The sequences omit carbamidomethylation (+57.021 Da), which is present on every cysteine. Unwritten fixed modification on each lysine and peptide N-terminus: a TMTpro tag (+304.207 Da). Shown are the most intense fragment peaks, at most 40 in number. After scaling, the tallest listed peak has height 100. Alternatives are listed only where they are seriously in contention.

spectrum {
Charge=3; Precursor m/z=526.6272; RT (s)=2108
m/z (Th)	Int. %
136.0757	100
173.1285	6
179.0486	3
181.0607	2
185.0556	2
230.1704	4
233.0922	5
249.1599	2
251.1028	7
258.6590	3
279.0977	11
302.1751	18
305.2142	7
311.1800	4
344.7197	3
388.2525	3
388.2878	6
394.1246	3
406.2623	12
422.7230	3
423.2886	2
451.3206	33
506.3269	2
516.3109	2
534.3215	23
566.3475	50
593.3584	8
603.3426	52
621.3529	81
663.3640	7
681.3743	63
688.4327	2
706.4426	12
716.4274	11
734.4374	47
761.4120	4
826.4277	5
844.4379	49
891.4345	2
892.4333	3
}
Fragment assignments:
mz,ion
136.0757,imm. Y
251.1028,YD-CO internal
279.0977,YD internal
305.2142,cleaved tag
394.1246,YDD internal
406.2623,b1
422.7230,y4++
451.3206,y1
506.3269,a2
516.3109,b2-H2O
534.3215,b2
566.3475,y2
593.3584,a3
603.3426,b3-H2O
621.3529,b3
663.3640,y3-H2O
681.3743,y3
706.4426,a4
716.4274,b4-H2O
734.4374,b4
826.4277,y4-H2O
844.4379,y4
First choice: TQSIYDDK
ID confidence: near certain, 99%
Chemical formula: C57[13C]14H114N12[15N]4O23; Backbone bonds with an ion: 7 of 7; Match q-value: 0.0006; Order taken from the database: none

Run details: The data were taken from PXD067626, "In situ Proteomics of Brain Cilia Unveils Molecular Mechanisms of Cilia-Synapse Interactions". This sample is of Mus musculus origin. Experimental condition: extract: streptavidin-enriched biotinylated proteins; fraction: fraction 3. The proteins had been digested by trypsin. Precursor fragmentation: HCD.